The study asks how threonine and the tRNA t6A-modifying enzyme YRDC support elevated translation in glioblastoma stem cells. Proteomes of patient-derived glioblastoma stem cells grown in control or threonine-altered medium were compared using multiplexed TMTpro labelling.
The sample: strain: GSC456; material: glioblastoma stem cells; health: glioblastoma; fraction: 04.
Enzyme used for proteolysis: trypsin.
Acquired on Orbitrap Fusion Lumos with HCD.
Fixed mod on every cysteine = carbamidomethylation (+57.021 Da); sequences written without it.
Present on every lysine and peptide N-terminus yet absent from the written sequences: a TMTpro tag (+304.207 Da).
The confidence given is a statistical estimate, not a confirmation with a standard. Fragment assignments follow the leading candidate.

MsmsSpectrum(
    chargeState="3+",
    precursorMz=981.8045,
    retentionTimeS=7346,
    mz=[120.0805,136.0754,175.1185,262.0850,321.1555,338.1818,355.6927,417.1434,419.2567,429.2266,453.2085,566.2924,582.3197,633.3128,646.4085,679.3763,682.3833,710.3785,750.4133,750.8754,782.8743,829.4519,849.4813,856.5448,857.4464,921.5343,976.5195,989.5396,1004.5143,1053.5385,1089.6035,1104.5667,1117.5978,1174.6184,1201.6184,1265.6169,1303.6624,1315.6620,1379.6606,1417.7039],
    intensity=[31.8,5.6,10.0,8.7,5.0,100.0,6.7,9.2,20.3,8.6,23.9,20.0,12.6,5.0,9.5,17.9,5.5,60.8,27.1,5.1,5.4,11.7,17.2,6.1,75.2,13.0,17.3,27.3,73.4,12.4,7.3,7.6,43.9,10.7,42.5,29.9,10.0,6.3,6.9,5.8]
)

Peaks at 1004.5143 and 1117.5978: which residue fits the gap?
The step is 113.0835; leucine or isoleucine (L/I) has residue mass 113.0841 and matches it.

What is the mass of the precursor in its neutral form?
A neutral mass of 2942.392 Da follows from (m/z − 1.00728) × 3.

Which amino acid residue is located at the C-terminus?
R, that is, arginine.

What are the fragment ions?
175.12: y1, 338.18: y2, 453.21: y3, 566.29: y4, 679.38: y5, 750.41: y6, 849.48: y7, 1053.54: y9, 1265.62: y11, 633.31: y11 2+, 1379.66: y12, 419.26: b1, 582.32: b2, 710.38: b3, 857.45: b4, 1004.51: b5, 1117.60: b6, 1174.62: b7, 1303.66: b8, 1417.70: b9, 321.16: y2-NH3, 989.54: y9-CH4SO, 1104.57: y10-CH4SO, 1201.62: y11-CH4SO, 1315.66: y12-CH4SO, 682.38: a3, 829.45: a4, 976.52: a5, 1089.60: a6, 262.09: internal-NM[Oxidation], 417.14: internal-PDGM[Oxidation], 120.08: immonium F, 136.08: immonium Y

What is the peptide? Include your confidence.
NYQFFIGENM[Oxidation]NPDGM[Oxidation]VALLDYR
Estimated probability: 99%
Also possible: n/a

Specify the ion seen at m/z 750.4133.
The peak at m/z 750.4133 is y6: the last 6 residues (ALLDYR), charge 1+.